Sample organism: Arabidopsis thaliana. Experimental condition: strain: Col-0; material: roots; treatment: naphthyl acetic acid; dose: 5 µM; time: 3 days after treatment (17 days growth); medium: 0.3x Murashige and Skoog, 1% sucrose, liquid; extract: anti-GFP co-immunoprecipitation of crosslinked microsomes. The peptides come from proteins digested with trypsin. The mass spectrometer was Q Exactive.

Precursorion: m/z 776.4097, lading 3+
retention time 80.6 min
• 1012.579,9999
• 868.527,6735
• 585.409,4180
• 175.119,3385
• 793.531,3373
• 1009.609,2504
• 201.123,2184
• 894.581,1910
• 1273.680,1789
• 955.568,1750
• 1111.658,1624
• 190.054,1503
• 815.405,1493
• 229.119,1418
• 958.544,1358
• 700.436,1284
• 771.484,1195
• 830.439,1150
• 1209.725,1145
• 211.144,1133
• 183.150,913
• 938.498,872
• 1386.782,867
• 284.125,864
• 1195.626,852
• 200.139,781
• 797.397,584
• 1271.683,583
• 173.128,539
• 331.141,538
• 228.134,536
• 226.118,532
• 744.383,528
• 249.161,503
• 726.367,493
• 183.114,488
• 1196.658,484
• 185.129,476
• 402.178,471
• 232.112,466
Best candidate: ALC[Carbamidomethyl]GLTAGAIGAC[Carbamidomethyl]VGSPADLALIR [very high]
Modified residues: carbamidomethylation on C3 and carbamidomethylation on C13; Theoretical neutral mass: 2326.2137 Da; Matched intensity: 62%; Bonds covered: 13 of 23; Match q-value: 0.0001; Order taken from the database: A1-L2, C3-G4, L5-G8, I10-A12, L20-I23
Peak annotations: y1 175.119; b2 185.129; internal-DL-CO 201.123; internal-DL 229.119; internal-PAD 284.125; b4 402.178; y5 585.409; y6 700.436; b8-H2O 726.367; b8 744.383; y7 771.484; b9-H2O 797.397; b9 815.405; y8 868.527; y9 955.568; y10 1012.579; y11 1111.658; y12 1271.683